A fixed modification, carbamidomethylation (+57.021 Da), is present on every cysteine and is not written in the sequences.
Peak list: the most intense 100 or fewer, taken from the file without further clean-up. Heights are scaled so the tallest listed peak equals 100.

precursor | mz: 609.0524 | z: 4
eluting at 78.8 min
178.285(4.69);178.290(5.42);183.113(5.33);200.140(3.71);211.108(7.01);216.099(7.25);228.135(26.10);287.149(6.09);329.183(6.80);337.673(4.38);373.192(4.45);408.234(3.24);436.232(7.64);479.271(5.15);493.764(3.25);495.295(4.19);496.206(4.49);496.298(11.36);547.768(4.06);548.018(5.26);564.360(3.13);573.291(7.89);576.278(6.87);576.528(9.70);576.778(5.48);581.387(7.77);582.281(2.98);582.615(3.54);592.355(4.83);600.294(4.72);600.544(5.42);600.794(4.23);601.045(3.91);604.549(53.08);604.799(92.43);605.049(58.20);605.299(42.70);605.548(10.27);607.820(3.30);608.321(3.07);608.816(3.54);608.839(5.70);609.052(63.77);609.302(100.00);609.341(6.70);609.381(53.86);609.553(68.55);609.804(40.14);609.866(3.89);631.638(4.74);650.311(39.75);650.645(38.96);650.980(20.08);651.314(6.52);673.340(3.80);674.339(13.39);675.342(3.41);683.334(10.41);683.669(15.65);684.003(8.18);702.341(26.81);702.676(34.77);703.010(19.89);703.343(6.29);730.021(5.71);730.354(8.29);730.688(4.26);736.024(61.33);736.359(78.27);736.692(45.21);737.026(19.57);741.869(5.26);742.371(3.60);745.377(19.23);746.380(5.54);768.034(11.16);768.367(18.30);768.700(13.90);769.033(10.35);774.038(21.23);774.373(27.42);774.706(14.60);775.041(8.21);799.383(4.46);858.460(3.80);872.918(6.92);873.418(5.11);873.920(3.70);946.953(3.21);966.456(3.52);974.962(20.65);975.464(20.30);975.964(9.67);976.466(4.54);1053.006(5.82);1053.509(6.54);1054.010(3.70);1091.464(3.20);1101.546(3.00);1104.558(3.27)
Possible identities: {"INTGVGFFDHMLDQIATHGGFR": "99%"}
PTMs: none; Elemental formula: C109H161N31O31S; Monoisotopic mass: 2432.1695 Da; Precursor error: +4.5 ppm; Share of listed intensity explained: 82%; Bonds covered: 16 of 21; Taxon: Escherichia coli
Marked peaks: 200.140: a2; 211.108: b2-17; 216.099: int NT; 228.135: b2; 287.149: y5^2; 329.183: b3; 337.673: y6^2; 373.192: y7^2; 436.232: y4; 493.764: y9^2; 573.291: y5; 582.281: y15^3; 582.615: y15^3+i; 604.549: prec-18^4; 604.799: prec-17^4; 605.049: prec-17^4+i; 605.299: prec-17^4+2i; 605.548: prec-17^4+3i; 609.052: prec^4; 609.302: prec^4+i; 609.553: prec^4+2i; 609.804: prec^4+3i; 650.311: y17^3; 650.645: y17^3+i; 650.980: y17^3+2i; 651.314: y17^3+3i; 673.340: y12^2; 674.339: y6; 675.342: y6+i; 683.334: y18^3; 683.669: y18^3+i; 684.003: y18^3+2i; 702.341: y19^3; 702.676: y19^3+i; 703.010: y19^3+2i; 703.343: y19^3+3i; 736.024: y20^3; 736.359: y20^3+i; 736.692: y20^3+2i; 737.026: y20^3+3i; 741.869: y13^2; 742.371: y13^2+i; 745.377: y7; 746.380: y7+i; 774.038: y21^3; 774.373: y21^3+i; 774.706: y21^3+2i; 775.041: y21^3+3i; 799.383: y14^2; 858.460: y8; 872.918: y15^2; 873.418: y15^2+i; 873.920: y15^2+2i; 966.456: y17-17^2; 974.962: y17^2; 975.464: y17^2+i; 975.964: y17^2+2i; 976.466: y17^2+3i; 1053.006: y19^2; 1053.509: y19^2+i; 1054.010: y19^2+2i; 1101.546: y10

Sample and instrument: The sample comes from Escherichia coli. Recorded for this sample: fraction: peptide SEC fraction 7. Enzyme: trypsin. Instrument: Orbitrap Fusion Lumos, HCD.